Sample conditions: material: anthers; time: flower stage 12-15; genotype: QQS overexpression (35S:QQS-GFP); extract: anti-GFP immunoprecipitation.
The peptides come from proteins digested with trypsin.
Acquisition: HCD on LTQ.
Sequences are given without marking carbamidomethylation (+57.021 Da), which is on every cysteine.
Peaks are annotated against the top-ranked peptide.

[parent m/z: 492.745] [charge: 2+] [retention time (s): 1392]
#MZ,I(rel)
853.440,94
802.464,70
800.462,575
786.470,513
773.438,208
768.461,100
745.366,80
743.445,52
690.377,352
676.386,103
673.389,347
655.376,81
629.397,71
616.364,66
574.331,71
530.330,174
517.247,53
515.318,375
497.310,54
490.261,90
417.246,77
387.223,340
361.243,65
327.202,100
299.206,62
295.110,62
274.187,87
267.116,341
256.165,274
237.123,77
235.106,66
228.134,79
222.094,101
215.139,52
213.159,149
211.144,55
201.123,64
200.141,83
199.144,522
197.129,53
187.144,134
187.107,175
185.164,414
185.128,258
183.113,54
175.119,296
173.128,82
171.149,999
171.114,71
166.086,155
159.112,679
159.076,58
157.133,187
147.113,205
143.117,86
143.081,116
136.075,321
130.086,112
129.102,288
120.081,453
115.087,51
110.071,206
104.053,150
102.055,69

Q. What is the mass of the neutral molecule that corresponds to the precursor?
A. Result 983.475 Da; calc: (m/z − 1.00728) × 2.

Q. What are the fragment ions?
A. 690.377 = y6; 267.116 = a2; 136.075 = Imm-Y; 175.119 = y1; 104.053 = Imm-M; 853.440 = y7; 490.261 = y4; 274.187 = y2; 237.123 = y4-NH3++; 102.055 = Imm-E; 295.110 = b2

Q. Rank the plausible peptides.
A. MYSISEVR - 0.98

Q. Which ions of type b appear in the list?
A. b2.

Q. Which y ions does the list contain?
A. y1, y2, y4, y6 and y7.